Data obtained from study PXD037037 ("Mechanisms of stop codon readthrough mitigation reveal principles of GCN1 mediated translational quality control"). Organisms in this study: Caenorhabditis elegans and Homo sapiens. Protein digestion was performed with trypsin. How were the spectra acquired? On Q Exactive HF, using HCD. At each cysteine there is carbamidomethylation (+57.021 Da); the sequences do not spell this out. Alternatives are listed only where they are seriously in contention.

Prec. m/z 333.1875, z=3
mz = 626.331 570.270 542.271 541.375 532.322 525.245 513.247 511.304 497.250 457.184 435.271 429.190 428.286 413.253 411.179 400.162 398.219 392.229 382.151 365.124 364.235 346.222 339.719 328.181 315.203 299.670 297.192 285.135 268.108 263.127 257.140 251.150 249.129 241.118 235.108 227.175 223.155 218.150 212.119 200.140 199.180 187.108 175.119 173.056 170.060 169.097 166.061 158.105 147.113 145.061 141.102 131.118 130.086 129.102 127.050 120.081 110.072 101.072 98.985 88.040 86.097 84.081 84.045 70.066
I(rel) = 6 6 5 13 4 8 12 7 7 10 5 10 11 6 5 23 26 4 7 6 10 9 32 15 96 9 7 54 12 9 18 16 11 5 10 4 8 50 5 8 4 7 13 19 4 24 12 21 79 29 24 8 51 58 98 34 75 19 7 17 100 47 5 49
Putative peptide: GDFHLLPAK - 0.99
Chemical formula: C47H72N12O12
Matched intensity: 77%
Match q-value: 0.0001
Protein: Phosphoenolpyruvate carboxykinase [GTP] (pck-2, O02286)
Precursor neutral mass: 996.541 Da
Explained peaks: 86.10 is L/I immonium, 315.20 is y3, 147.11 is y1, 110.07 is H immonium, 129.10 is y1-H2O, 285.14 is int. FH, 130.09 is y1-NH3, 218.15 is y2, 70.07 is P immonium, 84.08 is K-NH3 immonium, 120.08 is F immonium, 339.72 is y6^2+, 145.06 is a2, 398.22 is int. FHL, 169.10 is int. PA, 141.10 is int. PA-CO, 400.16 is int. DFH, 158.11 is y3^2+, 173.06 is b2, 257.14 is int. FH-CO, 88.04 is D immonium, 251.15 is int. HL, 541.38 is y5, 513.25 is int. DFHL, 428.29 is y4, 457.18 is b4, 364.24 is int. HLL, 429.19 is a4, 223.16 is int. HL-CO, 200.14 is y2-H2O, 297.19 is y3-H2O, 511.30 is int. FHLL, 413.25 is y7^2+, 570.27 is b5, 542.27 is a5, 227.18 is int. LL, 199.18 is int. LL-CO